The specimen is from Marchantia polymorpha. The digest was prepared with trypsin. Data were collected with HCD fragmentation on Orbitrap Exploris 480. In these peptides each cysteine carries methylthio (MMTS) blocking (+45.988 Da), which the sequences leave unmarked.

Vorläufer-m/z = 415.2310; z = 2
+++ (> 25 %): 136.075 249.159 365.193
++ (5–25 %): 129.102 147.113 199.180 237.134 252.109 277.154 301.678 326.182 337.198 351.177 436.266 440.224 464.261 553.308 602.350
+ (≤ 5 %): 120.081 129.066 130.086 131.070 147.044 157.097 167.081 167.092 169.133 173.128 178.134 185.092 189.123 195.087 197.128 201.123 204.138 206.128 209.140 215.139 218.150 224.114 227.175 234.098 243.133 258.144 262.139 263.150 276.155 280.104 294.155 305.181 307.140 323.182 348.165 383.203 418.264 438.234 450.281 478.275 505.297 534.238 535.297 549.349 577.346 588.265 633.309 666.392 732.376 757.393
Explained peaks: y2 +VA at 189.123, y3 +H at 326.182, y4 +G at 383.203, y5 +G at 440.224, y6 +L at 553.308, y7 +I at 666.392, b2 +YI at 277.154, y4-H2O at 365.193, a2 at 249.159, GH-CO internal at 167.092, GH internal at 195.087, IL-CO internal at 199.180, HV-CO internal at 209.140, IL internal at 227.175, HV internal at 237.134, GGH internal at 252.109, GHV internal at 294.155, GGHV internal at 351.177, imm. Y at 136.075
Putative peptide: YILGGHVA (fairly confident, 95%)
Calculated mass: 828.4494 Da; Intensity explained: 63%; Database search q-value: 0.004; Termini: one end was not made by the enzyme; Residues the ladder does not order: V7-A8